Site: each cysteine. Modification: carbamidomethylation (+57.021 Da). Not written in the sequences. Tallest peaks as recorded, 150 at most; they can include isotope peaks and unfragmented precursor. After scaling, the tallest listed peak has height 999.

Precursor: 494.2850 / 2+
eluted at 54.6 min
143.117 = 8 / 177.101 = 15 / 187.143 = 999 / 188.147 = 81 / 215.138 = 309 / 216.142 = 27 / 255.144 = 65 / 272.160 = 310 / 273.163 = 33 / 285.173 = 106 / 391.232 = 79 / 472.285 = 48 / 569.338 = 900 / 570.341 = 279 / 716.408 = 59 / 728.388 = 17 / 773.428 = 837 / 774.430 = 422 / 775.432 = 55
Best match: TLGFPSLPR
Certainty: 0.99
Modifications: none
Calculated monoisotopic mass: 986.5549 Da
Error: +0.5 ppm
Matched intensity: 96%
Bond coverage: 4 of 8
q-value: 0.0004
Identified fragments: 187.143 [a(2)]; 188.147 [a(2) isotope]; 215.138 [b(2)]; 216.142 [b(2) isotope]; 255.144 [y(2)-NH3]; 272.160 [b(3)]; 273.163 [b(3) isotope]; 285.173 [y(5)(2+)]; 472.285 [y(4)]; 569.338 [y(5)]; 570.341 [y(5) isotope]; 773.428 [y(7)]; 774.430 [y(7) isotope]; 775.432 [y(7) 2nd isotope]

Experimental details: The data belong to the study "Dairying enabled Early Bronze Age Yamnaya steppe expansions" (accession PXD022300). The proteins were cleaved with trypsin. Tandem mass spectra were obtained on Q Exactive HF.